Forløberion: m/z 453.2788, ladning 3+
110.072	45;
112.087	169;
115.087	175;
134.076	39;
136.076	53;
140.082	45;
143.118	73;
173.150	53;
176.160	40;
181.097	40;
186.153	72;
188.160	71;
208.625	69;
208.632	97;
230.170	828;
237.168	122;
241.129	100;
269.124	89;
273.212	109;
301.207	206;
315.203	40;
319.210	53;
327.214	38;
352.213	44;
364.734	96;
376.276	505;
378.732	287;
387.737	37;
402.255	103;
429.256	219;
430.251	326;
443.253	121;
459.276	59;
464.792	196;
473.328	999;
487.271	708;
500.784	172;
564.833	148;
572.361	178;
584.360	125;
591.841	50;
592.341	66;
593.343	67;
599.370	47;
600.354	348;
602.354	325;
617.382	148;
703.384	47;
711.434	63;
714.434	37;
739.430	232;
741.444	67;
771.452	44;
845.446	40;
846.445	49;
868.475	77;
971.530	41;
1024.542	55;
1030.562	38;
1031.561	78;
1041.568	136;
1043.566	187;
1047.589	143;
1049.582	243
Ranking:
  (+229.16)-AEGIREPK(+229.16)	very strong, 99%
Modifications: a TMT 6/10/11-plex tag on the N-terminus and a TMT 6/10/11-plex tag on K8 | Elemental formula: C54[13C]8H106N14[15N]2O17 | Error: +1.1 ppm | Matched intensity: 61% | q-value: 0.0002 | Protein match: 28S rRNA (cytosine(4447)-C(5))-methyltransferase (NOP2, P46087) | Residues: 686-693 | Observed mass: 1356.815 Da | Residues the ladder does not order: none
Fragment matches:
376.276 y(1)
473.328 y(2)
237.168 y(2)^2+
464.792 y(6)^2+
301.207 b(1)
430.251 b(2)
487.271 b(3)
600.354 b(4)
378.732 b(5)^2+
443.253 b(6)^2+
584.360 y(3)-H2O
741.444 y(4)-NH3
739.430 b(5)-NH3
868.475 b(6)-NH3
273.212 a(1)
402.255 a(2)
459.276 a(3)
572.361 a(4)
327.214 internal GIR
112.087 imm(R-NH3)
230.170 whole tag

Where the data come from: Species: Homo sapiens. Sample details: run type: fraction series; material: cells; fraction: 3. Digestion protease: trypsin. Mass spectrometer Q Exactive HF, fragmentation HCD.